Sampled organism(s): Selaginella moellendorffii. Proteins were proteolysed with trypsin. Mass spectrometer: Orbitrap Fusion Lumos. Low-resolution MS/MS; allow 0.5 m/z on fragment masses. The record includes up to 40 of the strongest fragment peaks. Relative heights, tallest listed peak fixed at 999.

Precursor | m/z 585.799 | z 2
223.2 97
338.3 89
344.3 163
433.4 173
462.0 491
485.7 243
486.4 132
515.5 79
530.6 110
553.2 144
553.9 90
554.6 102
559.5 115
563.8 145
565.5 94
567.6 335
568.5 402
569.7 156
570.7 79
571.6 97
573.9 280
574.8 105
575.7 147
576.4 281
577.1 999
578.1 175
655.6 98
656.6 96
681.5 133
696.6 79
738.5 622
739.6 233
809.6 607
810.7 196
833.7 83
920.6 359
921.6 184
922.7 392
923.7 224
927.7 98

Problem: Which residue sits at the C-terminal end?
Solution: That is arginine (R).

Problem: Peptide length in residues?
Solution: Length: 10 residues.

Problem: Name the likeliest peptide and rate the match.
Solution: FTIAGNQTYR
Conf.: confident

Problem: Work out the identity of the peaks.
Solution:
577.1,p-H2O^2+
738.5,y6
809.6,y7
462.0,y8^2+
922.7,y8
567.6,y4
739.6,y6 isotope
923.7,y8 isotope
810.7,y7 isotope
433.4,b4
344.3,b3-H2O
681.5,y5
338.3,y2
833.7,b8